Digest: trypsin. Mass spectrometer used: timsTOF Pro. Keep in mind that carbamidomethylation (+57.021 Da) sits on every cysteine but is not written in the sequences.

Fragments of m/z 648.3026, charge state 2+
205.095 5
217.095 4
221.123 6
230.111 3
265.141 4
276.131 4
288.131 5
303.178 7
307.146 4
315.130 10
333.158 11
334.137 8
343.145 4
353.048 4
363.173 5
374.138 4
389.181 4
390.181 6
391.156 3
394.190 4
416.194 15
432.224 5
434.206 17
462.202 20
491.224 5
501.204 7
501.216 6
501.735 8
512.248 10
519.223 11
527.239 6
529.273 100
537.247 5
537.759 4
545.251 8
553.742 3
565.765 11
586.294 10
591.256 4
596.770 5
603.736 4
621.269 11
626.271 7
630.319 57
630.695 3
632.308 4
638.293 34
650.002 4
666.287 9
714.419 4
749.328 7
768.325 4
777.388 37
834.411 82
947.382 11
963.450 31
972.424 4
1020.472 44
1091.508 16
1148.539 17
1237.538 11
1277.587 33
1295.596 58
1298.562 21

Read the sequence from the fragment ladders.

Precursor m/z = 648.3026, charge = 2+, neutral mass = 1294.591 Da.

y ladder, starting at 19.018 for water plus a proton, read from the C-terminus:
y2 303.178: +284.160 = a gap (could be Q + R, in either order)
y3 432.224: +129.046 = E
y4 529.273: +97.049 = P
y5 630.319: +101.046 = T
y6 777.388: +147.069 = F
y7 834.411: +57.023 = G
y8 963.450: +129.039 = E
y9 1020.472: +57.022 = G
y10 1091.508: +71.036 = A
y11 1148.539: +57.031 = G
Subtract the last y ion from the whole peptide (MH+): 147.06 = F

For the b series, read from the N-terminus and start from a proton (1.007):
b2 205.095: +204.088 = a gap (could be F + G, in either order)
b3 276.131: +71.036 = A
b4 333.158: +57.027 = G
b5 462.202: +129.044 = E
b6 519.223: +57.021 = G
b7 666.287: +147.064 = F

Putting the steps together: FGAGEGFTPE<gap 284.160>. This is not a full sequence.

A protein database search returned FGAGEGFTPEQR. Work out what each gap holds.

The gap of 284.160 is QR, calculated 284.160.
Its calculated mass is 1294.594 Da, and the precursor gives 1294.591.

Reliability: 99%
Fragment matches:
303.178: y2
432.224: y3
529.273: y4
630.319: y5
777.388: y6
834.411: y7
963.450: y8
1020.472: y9
1091.508: y10
1148.539: y11
205.095: b2
276.131: b3
333.158: b4
462.202: b5
519.223: b6
666.287: b7
512.248: y4-NH3
501.735: y9-H2O^2
537.247: y10-H2O^2
565.765: y11-H2O^2
501.204: b6-H2O
749.328: b8-H2O
434.206: a5
491.224: a6
638.293: a7
1295.596: precursor
315.130: internal-GAGE
334.137: internal-EGF